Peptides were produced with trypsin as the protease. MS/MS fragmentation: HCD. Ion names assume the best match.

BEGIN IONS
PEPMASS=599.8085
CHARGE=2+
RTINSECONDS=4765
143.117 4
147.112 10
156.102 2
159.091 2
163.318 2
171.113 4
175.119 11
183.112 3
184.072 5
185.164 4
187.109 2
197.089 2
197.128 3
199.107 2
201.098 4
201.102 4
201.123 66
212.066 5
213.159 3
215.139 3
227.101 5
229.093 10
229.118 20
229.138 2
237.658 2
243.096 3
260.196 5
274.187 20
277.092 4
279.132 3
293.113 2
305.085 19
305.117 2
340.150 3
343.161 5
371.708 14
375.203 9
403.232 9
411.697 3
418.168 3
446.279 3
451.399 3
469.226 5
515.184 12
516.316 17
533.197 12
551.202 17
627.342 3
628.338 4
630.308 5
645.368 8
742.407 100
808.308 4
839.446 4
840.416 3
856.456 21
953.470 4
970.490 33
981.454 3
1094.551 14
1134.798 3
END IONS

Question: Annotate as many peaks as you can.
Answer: y1+ +R at 175.12, y2+ +V at 274.19, y3+ +E at 403.23, y4+ +I at 516.32, y5+ +E at 645.37, y6+ +P at 742.41, y6++ at 371.71, y7+ +N at 856.46, y8+ +N at 970.49, b2+ +DI at 229.12, b3+ +N at 343.16, y5-H2O+ at 627.34, y5-NH3+ at 628.34, y8-NH3+ at 953.47, a2+ at 201.12, internal PE-CO at 199.11, internal NN-CO at 201.10, internal PE at 227.10, internal NN at 229.09, internal PEIE at 469.23

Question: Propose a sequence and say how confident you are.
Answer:
1. DINNPEIEVR: near certain

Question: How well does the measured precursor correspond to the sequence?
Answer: The error is +2.9 ppm, given a calculated m/z of 599.8068.

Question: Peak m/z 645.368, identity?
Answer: m/z: 645.368 | Ion: y5+ | Description: the last 5 residues (EIEVR), charge 1+

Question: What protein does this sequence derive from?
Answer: Pilus assembly protein (AZI86_07280, A0A150WQY1, Bdellovibrio bacteriovorus), residues 197 to 206; the same sequence is also encoded elsewhere (other genes: 4).

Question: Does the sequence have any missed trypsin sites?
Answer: No site was missed.